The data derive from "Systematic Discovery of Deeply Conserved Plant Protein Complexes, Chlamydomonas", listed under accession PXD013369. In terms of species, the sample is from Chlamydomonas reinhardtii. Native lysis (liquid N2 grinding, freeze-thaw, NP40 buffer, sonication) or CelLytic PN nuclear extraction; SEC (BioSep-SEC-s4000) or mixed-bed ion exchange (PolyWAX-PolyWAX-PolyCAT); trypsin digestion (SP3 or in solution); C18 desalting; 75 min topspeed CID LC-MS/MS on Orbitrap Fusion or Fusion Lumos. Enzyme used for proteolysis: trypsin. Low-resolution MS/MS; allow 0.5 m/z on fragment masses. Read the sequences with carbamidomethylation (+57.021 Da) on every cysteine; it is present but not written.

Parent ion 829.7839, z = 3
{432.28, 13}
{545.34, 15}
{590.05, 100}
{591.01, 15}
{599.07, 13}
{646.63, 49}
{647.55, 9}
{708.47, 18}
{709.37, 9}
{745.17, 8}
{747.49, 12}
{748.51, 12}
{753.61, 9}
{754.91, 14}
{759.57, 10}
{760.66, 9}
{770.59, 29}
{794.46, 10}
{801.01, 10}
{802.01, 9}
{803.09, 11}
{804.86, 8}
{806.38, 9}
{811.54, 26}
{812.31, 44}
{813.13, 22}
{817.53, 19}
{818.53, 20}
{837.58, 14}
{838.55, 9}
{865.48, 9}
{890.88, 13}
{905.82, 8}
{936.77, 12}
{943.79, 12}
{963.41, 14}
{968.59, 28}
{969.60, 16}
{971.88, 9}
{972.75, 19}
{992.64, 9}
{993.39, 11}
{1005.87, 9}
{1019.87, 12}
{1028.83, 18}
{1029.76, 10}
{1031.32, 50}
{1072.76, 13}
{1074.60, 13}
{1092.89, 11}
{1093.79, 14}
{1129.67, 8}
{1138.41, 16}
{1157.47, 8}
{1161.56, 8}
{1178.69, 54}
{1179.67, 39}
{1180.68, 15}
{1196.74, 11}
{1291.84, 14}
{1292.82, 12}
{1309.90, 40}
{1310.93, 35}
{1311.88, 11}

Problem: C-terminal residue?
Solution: R, arginine.

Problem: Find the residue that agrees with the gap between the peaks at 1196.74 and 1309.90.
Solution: The peaks are 113.16 apart, matching leucine or isoleucine (L/I) with residue mass 113.08.

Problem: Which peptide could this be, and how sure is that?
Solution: LVQYLDLHLTLPIMEYLQER
Confidence: firm, 99%

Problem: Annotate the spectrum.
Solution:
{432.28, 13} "y3"
{545.34, 15} "y4"
{590.05, 100} "y9²⁺ or b10-H2O²⁺"
{591.01, 15} "unassigned"
{599.07, 13} "b10²⁺"
{646.63, 49} "y10²⁺"
{647.55, 9} "unassigned"
{708.47, 18} "y5"
{709.37, 9} "y5 M+1"
{745.17, 8} "unassigned"
{747.49, 12} "unassigned"
{748.51, 12} "unassigned"
{753.61, 9} "y12²⁺"
{754.91, 14} "unassigned"
{759.57, 10} "unassigned"
{760.66, 9} "unassigned"
{770.59, 29} "unassigned"
{794.46, 10} "unassigned"
{801.01, 10} "unassigned"
{802.01, 9} "unassigned"
{803.09, 11} "unassigned"
{804.86, 8} "unassigned"
{806.38, 9} "unassigned"
{811.54, 26} "unassigned"
{812.31, 44} "unassigned"
{813.13, 22} "unassigned"
{817.53, 19} "unassigned"
{818.53, 20} "unassigned"
{837.58, 14} "y6"
{838.55, 9} "y6 M+1"
{865.48, 9} "unassigned"
{890.88, 13} "b15²⁺"
{905.82, 8} "unassigned"
{936.77, 12} "unassigned"
{943.79, 12} "unassigned"
{963.41, 14} "unassigned"
{968.59, 28} "y7"
{969.60, 16} "y7 M+1"
{971.88, 9} "unassigned"
{972.75, 19} "unassigned"
{992.64, 9} "y16²⁺"
{993.39, 11} "unassigned"
{1005.87, 9} "unassigned"
{1019.87, 12} "unassigned"
{1028.83, 18} "b17²⁺"
{1029.76, 10} "unassigned"
{1031.32, 50} "unassigned"
{1072.76, 13} "unassigned"
{1074.60, 13} "unassigned"
{1092.89, 11} "b18²⁺"
{1093.79, 14} "unassigned"
{1129.67, 8} "unassigned"
{1138.41, 16} "y18²⁺"
{1157.47, 8} "b19²⁺"
{1161.56, 8} "unassigned"
{1178.69, 54} "y9"
{1179.67, 39} "y9 M+1"
{1180.68, 15} "unassigned"
{1196.74, 11} "b10"
{1291.84, 14} "y10 or b11-H2O"
{1292.82, 12} "unassigned"
{1309.90, 40} "b11"
{1310.93, 35} "b11 M+1"
{1311.88, 11} "unassigned"

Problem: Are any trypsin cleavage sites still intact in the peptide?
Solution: Count: 0.

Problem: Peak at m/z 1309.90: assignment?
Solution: The ion b11 accounts for m/z 1309.90: the first 11 residues (LVQYLDLHLTL), charge 1+.